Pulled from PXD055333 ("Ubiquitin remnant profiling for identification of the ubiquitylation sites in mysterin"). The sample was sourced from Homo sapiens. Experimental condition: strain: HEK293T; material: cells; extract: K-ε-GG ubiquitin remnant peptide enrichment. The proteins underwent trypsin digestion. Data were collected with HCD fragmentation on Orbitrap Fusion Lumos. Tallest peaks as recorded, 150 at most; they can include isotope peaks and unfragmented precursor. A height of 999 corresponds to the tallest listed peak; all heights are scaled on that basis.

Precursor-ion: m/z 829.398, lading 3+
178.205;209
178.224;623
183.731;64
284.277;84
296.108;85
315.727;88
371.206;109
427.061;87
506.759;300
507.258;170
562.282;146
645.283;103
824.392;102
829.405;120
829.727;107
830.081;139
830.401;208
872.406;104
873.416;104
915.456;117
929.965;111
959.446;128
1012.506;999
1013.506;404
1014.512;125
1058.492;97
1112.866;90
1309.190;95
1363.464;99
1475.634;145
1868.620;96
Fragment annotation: 915.456 y8, 1012.506 y9 +P, 506.759 y9(2+), 1058.492 y20(2+), 371.206 b3 +AGK(+114.04), 872.406 b8, 959.446 b9 +S, 562.282 y10-17(2+), 829.405 p(3+), 507.258 y9(2+) 13C, 873.416 b8 13C, 1013.506 y9 13C, 1014.512 y9 13C2
Suggested sequence: AGK(+114.04)EESGVSVSNSQPTNESHSIK
Posterior probability: 0.90
PTMs: a diglycine remnant of ubiquitin on K3
Chemical formula: C100H164N32O42
Intensity explained: 54%
Bonds covered: 5 of 22
Protein: Equilibrative nucleoside transporter 1 (SLC29A1, Q99808)
Position in protein: 261-283
Species: Homo sapiens
Neutral mass: 2485.172 Da
Residues whose order the peaks leave open: A1-K3, E4-V8, V10-Q14, T16-K23